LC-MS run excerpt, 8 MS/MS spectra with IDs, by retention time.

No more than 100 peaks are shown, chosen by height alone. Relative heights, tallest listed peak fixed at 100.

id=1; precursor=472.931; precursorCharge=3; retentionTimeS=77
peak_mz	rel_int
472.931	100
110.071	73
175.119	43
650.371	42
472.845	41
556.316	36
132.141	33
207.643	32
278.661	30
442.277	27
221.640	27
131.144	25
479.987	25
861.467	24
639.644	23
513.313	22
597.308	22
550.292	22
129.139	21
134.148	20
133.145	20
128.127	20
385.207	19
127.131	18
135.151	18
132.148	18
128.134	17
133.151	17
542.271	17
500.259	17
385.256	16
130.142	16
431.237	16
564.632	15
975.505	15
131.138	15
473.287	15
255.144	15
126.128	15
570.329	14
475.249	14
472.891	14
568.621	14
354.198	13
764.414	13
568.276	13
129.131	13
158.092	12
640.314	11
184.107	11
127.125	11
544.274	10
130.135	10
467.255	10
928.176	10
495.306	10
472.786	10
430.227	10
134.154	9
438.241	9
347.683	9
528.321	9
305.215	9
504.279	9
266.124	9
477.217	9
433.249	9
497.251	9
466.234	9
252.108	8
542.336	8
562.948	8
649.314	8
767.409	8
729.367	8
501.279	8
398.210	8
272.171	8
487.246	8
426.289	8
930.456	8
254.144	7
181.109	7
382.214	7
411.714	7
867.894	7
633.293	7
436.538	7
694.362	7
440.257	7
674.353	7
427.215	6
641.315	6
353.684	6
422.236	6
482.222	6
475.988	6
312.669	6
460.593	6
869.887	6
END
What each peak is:
y1 +R: 175.119
y2 +P: 272.171
y3 +L: 385.256
y4 +Q: 513.313
y5 +H: 650.371
y6 +N: 764.414
y7 +P: 861.467
y7(2+): 431.237
y8 +N: 975.505
b1(2+) +(tmtpro)-H: 221.640
b2 +N: 556.316
b2(2+): 278.661
b4 +PN: 767.409
y1-NH3: 158.092
y2-NH3: 255.144
y4-H2O: 495.306
a2: 528.321
p-NH3(3+): 467.255
p(3+): 472.931
int(PNHQ): 477.217
H immonium: 110.071
whole tag: 305.215
reporter: 126.128
reporter: 127.125
reporter: 127.131
reporter: 128.127
reporter: 128.134
reporter: 129.131
reporter: 129.139
reporter: 130.135
reporter: 130.142
reporter: 131.138
reporter: 131.144
reporter: 132.141
reporter: 132.148
reporter: 133.145
reporter: 133.151
reporter: 134.148
reporter: 134.154
reporter: 135.151
Ranking:
1) (tmtpro)-HNPNHQLPR, probability 99%
Taxon: Homo sapiens
Observed mass: 1415.771 Da

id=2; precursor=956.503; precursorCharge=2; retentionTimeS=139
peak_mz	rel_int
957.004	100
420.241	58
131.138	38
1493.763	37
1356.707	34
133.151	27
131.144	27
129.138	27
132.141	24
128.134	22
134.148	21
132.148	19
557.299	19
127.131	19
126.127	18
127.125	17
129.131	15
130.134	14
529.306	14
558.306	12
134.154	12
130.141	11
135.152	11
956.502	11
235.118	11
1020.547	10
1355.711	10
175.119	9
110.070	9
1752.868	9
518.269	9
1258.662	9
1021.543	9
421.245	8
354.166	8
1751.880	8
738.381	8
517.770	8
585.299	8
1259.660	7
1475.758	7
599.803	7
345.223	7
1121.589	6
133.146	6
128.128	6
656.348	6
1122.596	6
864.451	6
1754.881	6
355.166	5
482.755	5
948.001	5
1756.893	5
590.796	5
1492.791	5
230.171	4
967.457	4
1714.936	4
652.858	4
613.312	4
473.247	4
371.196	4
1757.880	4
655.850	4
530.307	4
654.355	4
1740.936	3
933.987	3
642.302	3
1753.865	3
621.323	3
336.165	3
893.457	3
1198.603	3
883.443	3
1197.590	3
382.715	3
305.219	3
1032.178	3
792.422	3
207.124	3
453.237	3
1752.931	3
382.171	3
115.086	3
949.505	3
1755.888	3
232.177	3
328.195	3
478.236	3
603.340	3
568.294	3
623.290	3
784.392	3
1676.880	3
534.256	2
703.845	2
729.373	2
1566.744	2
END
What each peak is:
y1 +R: 175.119
y3 +LG: 345.223
y8: 949.505
y9 +A: 1020.547
y10 +T: 1121.589
y11 +H: 1258.662
y12 +P: 1355.711
y13 +H: 1492.791
b1 +(tmtpro)-D: 420.241
b2 +H: 557.299
b3 +P: 654.355
b7(2+): 517.770
b8 +Y: 1197.590
b9(2+) +L: 655.850
b11(2+) +QE: 784.392
y3-NH3: 328.195
y5-NH3: 585.299
y11-NH3(2+): 621.323
y13-NH3: 1475.758
y13-NH3(2+): 738.381
a2: 529.306
p-NH3(2+): 948.001
p(2+): 956.502
int(HP-CO): 207.124
int(HP): 235.118
int(PHT): 336.165
int(YLQE): 534.256
H immonium: 110.070
reporter: 126.127
reporter: 127.125
reporter: 127.131
reporter: 128.128
reporter: 128.134
reporter: 129.131
reporter: 129.138
reporter: 130.134
reporter: 130.141
reporter: 131.138
reporter: 131.144
reporter: 132.141
reporter: 132.148
reporter: 133.146
reporter: 133.151
reporter: 134.148
reporter: 134.154
reporter: 135.152
b1 iso1: 421.245
b7(2+) iso1: 518.269
a2 iso1: 530.307
b2 iso1: 558.306
y9 iso1: 1021.543
y10 iso1: 1122.596
b8 iso1: 1198.603
y11 iso1: 1259.660
Ranking:
1) (tmtpro)-DHPHTAAYLQELGR, probability 99%
Taxon: Homo sapiens
Observed mass: 1910.991 Da

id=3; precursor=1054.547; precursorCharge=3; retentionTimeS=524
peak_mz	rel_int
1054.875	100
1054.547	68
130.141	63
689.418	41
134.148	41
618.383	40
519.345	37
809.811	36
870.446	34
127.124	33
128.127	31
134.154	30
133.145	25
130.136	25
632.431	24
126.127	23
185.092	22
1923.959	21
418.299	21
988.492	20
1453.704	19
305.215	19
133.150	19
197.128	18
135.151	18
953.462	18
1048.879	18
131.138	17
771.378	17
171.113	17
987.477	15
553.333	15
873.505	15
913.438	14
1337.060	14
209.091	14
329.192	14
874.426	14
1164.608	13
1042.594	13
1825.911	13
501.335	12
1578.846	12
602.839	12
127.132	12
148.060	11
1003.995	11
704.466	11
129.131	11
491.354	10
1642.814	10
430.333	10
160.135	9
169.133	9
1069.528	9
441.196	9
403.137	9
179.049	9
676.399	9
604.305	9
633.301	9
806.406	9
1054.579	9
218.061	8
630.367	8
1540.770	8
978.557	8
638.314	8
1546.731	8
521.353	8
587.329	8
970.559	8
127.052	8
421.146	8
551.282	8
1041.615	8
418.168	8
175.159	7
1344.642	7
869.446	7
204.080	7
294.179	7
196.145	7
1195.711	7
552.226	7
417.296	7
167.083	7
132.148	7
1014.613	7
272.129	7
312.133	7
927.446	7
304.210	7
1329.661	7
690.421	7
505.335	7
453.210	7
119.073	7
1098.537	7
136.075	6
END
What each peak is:
y3 +PGR: 329.192
y6 +STS: 604.305
y10: 987.477
y13 +EDL: 1344.642
y15 +PV: 1540.770
y18 +SPT: 1825.911
y18(2+): 913.438
b1 +(tmtpro)-L: 418.299
b3 +AE: 618.383
b4 +A: 689.418
b6 +PS: 873.505
b7 +P: 970.559
y19-NH3(2+): 953.462
y20-NH3(2+): 1003.995
p-NH3(3+): 1048.879
p(3+): 1054.547
int(PVED): 441.196
int(PSPAPT): 551.282
whole tag: 305.215
reporter: 126.127
reporter: 127.124
reporter: 127.132
reporter: 128.127
reporter: 129.131
reporter: 130.136
reporter: 130.141
reporter: 131.138
reporter: 132.148
reporter: 133.145
reporter: 133.150
reporter: 134.148
reporter: 134.154
reporter: 135.151
b4 iso1: 690.421
p(3+) iso1: 1054.875
Ranking:
1) (tmtpro)-LAEAPSPAPTPSPTPVEDLGPQTSTSPGR, probability 90%
Taxon: Homo sapiens
Observed mass: 3160.619 Da

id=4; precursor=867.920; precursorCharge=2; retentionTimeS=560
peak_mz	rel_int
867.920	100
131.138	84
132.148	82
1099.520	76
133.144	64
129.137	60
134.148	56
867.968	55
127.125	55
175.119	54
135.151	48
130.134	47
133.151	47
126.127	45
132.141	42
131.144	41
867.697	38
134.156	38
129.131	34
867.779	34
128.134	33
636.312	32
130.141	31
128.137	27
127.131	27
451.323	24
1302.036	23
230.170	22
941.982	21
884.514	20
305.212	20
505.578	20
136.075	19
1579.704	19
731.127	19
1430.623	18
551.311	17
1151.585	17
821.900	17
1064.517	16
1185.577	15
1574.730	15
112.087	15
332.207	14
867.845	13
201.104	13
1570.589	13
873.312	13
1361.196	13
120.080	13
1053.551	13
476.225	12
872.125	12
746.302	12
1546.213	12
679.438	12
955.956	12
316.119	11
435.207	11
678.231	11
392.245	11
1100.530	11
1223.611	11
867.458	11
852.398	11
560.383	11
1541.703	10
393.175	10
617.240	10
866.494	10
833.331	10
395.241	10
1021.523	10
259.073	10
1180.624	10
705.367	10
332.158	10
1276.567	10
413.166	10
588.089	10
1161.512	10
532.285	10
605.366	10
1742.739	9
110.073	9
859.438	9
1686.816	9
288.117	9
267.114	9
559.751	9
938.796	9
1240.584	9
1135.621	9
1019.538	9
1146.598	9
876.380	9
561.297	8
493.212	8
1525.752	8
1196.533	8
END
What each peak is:
y1 +R: 175.119
y9: 1099.520
b1 +(tmtpro)-S: 392.245
b3 +ED: 636.312
b8: 1151.585
y10-H2O: 1196.533
b5-H2O: 852.398
p(2+): 867.920
int(PAY): 332.158
R-NH3 immonium: 112.087
F immonium: 120.080
Y immonium: 136.075
whole tag: 305.212
reporter: 126.127
reporter: 127.125
reporter: 127.131
reporter: 128.134
reporter: 128.137
reporter: 129.131
reporter: 129.137
reporter: 130.134
reporter: 130.141
reporter: 131.138
reporter: 131.144
reporter: 132.141
reporter: 132.148
reporter: 133.144
reporter: 133.151
reporter: 134.148
reporter: 134.156
reporter: 135.151
y9 iso1: 1100.530
Ranking:
1) (tmtpro)-SEDFSLPAYMDR, probability 90%
Taxon: Homo sapiens
Observed mass: 1733.825 Da

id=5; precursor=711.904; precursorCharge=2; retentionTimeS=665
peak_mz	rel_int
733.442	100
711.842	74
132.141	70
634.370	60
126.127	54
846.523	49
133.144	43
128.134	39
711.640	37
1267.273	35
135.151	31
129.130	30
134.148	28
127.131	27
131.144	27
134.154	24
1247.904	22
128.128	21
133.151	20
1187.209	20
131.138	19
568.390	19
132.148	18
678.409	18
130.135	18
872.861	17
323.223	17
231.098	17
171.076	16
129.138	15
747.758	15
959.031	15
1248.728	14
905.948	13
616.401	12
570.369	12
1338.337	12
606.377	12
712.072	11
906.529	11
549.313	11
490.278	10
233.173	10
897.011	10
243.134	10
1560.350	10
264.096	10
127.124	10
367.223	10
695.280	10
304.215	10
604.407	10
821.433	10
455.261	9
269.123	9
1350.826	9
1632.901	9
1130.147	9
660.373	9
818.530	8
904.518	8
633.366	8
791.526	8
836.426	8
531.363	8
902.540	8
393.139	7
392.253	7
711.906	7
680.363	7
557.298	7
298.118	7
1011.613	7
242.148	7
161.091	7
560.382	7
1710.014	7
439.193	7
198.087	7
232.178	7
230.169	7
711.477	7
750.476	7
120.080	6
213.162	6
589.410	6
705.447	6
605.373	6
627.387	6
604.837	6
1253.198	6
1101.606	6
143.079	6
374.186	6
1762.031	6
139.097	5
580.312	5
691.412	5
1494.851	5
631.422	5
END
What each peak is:
b1 +(tmtpro)-S: 392.253
b3 +LE: 634.370
b4 +V: 733.442
b5 +I: 846.523
y2-H2O: 243.134
a3: 606.377
a4: 705.447
a5: 818.530
p(2+): 711.906
reporter: 126.127
reporter: 127.124
reporter: 127.131
reporter: 128.128
reporter: 128.134
reporter: 129.130
reporter: 129.138
reporter: 130.135
reporter: 131.138
reporter: 131.144
reporter: 132.141
reporter: 132.148
reporter: 133.144
reporter: 133.151
reporter: 134.148
reporter: 134.154
reporter: 135.151
Ranking:
1) (tmtpro)-SLEVIQSTEL, probability 95%
Taxon: Homo sapiens
Observed mass: 1421.793 Da

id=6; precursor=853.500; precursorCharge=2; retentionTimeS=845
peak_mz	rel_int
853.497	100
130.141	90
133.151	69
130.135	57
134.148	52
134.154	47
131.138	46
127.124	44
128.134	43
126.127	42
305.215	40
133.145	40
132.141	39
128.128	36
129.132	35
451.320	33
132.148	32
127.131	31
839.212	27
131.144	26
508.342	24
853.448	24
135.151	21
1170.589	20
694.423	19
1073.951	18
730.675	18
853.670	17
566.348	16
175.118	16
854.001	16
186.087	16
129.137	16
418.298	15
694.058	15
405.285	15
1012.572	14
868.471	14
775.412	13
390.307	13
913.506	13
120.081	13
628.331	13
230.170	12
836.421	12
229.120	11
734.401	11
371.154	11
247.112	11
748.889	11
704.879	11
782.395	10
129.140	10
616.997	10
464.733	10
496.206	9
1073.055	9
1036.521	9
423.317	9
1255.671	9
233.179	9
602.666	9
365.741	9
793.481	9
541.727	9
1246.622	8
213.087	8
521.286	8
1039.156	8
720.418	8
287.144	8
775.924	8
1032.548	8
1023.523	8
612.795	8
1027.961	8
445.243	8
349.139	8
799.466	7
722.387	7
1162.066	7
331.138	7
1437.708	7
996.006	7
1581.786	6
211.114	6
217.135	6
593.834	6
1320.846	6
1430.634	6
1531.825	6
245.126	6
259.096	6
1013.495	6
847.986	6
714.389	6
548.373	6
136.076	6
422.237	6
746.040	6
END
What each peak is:
y1 +K(tmtpro): 451.320
y2 +G: 508.342
y3 +W: 694.423
y4 +V: 793.481
b1 +(tmtpro)-I: 418.298
b4 +FSF: 799.466
b5 +N: 913.506
b6 +V: 1012.572
b8 +WG: 1255.671
a1: 390.307
p(2+): 853.497
F immonium: 120.081
whole tag: 305.215
reporter: 126.127
reporter: 127.124
reporter: 127.131
reporter: 128.128
reporter: 128.134
reporter: 129.132
reporter: 129.137
reporter: 129.140
reporter: 130.135
reporter: 130.141
reporter: 131.138
reporter: 131.144
reporter: 132.141
reporter: 132.148
reporter: 133.145
reporter: 133.151
reporter: 134.148
reporter: 134.154
reporter: 135.151
p(2+) iso1: 854.001
Ranking:
1) (tmtpro)-IFSFNVWGK(tmtpro), probability 99%
Taxon: Homo sapiens
Observed mass: 1704.985 Da

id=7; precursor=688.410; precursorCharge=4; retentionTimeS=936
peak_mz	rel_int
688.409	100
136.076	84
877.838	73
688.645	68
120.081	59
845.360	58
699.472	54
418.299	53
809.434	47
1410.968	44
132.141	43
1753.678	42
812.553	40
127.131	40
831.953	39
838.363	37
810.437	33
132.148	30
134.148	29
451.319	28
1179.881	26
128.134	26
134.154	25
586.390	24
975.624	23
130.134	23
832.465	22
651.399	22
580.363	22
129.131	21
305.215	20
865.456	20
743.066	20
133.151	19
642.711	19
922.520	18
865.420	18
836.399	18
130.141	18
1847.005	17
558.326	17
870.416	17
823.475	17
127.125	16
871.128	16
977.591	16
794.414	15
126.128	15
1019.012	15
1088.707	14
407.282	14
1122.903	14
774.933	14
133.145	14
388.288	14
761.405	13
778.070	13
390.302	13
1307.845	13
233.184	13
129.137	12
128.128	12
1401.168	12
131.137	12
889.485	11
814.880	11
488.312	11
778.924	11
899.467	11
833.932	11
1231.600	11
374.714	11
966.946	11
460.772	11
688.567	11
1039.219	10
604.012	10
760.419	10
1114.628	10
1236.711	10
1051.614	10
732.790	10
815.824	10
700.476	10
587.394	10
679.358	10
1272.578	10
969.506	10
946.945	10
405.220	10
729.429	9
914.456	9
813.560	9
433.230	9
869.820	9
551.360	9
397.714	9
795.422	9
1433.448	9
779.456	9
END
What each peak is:
y1 +K(tmtpro): 451.319
y2 +E: 580.363
y3 +A: 651.399
y12(2+): 831.953
b1 +(tmtpro)-I: 418.299
b3 +PA: 586.390
b4 +L: 699.472
b5 +L: 812.553
b6 +Y: 975.624
b7 +I: 1088.707
y11-NH3(2+): 774.933
a1: 390.302
p(4+): 688.409
int(PALLY): 558.326
F immonium: 120.081
Y immonium: 136.076
whole tag: 305.215
reporter: 126.128
reporter: 127.125
reporter: 127.131
reporter: 128.128
reporter: 128.134
reporter: 129.131
reporter: 129.137
reporter: 130.134
reporter: 130.141
reporter: 131.137
reporter: 132.141
reporter: 132.148
reporter: 133.145
reporter: 133.151
reporter: 134.148
reporter: 134.154
b3 iso1: 587.394
b4 iso1: 700.476
b5 iso1: 813.560
Ranking:
1) (tmtpro)-IPALLYIPPTHTFLAFAEK(tmtpro), probability 99%
Taxon: Homo sapiens
Observed mass: 2749.611 Da

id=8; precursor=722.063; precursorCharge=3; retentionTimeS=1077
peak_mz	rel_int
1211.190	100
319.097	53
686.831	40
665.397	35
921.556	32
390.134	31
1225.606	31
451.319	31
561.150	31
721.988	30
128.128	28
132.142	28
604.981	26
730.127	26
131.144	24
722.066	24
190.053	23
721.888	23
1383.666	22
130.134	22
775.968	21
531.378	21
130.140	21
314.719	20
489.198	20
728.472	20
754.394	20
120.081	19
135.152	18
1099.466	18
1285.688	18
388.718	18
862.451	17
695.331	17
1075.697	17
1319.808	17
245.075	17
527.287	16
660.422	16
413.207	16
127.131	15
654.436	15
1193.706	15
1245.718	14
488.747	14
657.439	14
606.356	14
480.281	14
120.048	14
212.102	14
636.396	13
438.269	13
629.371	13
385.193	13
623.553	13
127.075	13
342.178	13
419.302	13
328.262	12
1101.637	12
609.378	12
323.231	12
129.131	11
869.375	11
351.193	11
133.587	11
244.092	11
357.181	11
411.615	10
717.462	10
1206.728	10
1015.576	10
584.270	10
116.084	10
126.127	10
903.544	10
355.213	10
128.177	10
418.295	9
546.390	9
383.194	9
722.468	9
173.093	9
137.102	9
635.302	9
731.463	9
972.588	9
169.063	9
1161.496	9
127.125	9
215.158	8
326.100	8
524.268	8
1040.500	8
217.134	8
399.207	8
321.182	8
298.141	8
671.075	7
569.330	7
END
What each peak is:
y1 +K(tmtpro): 451.319
y5: 921.556
y8 +VSV: 1206.728
y9 +L: 1319.808
b1 +(ac)-M(ox): 190.053
b2 +E: 319.097
b3 +A: 390.134
b4 +V: 489.198
y2-H2O: 546.390
y5-H2O: 903.544
b5-H2O: 584.270
b9-NH3: 1040.500
b11-H2O: 1225.606
p(3+): 722.066
reporter: 126.127
reporter: 127.125
reporter: 127.131
reporter: 128.128
reporter: 129.131
reporter: 130.134
reporter: 130.140
reporter: 131.144
reporter: 132.142
reporter: 135.152
Ranking:
1) (ac)-M(ox)EAVLNELVSVEDLLK(tmtpro), probability 99%
Taxon: Homo sapiens
Observed mass: 2163.167 Da

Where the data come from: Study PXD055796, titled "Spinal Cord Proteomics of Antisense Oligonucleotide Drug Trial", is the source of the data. The material is from Homo sapiens. Proteins were proteolysed with trypsin. Acquired on Orbitrap Astral with HCD.